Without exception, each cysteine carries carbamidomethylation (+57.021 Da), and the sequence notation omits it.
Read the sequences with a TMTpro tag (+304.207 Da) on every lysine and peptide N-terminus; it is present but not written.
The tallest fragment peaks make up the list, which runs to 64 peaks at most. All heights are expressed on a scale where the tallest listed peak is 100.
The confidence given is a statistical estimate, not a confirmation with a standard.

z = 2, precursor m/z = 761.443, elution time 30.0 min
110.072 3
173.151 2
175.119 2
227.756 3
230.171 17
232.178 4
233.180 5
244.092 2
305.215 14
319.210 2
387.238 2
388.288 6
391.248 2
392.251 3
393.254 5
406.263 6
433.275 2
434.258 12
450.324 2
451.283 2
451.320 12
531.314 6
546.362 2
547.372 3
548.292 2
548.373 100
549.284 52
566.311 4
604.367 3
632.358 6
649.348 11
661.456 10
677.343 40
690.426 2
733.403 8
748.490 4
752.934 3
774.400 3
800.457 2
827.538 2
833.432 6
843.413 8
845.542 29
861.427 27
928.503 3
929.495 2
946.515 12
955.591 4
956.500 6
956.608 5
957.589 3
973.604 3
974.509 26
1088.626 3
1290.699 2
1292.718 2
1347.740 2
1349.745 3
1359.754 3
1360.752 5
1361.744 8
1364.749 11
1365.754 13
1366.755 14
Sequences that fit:
* EDQPSLPK [0.99]
Mods: only the fixed ones
Formula: C55[13C]14H114N12[15N]4O21
Calculated mass: 1520.8696 Da
Matched intensity: 69%
Cleavages seen: 7 of 7
Taxon: Homo sapiens
Residues whose order the peaks leave open: none
Fragment ions: 244.092 int. DQ; 305.215 whole tag; 406.263 a1; 434.258 b1; 451.320 y1; 548.373 y2; 549.284 b2; 649.348 a3; 661.456 y3; 677.343 b3; 748.490 y4; 752.934 precursor-17(2+); 774.400 b4; 827.538 y5-18; 833.432 a5; 843.413 b5-18; 845.542 y5; 861.427 b5; 946.515 a6; 955.591 y6-18; 956.500 b6-18; 973.604 y6; 974.509 b6; 1088.626 y7

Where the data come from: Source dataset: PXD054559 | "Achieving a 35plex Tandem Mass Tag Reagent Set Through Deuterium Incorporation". The sample was obtained from Homo sapiens. Recorded for this sample: material: cells. The peptides result from digestion with trypsin. Frag. method: HCD.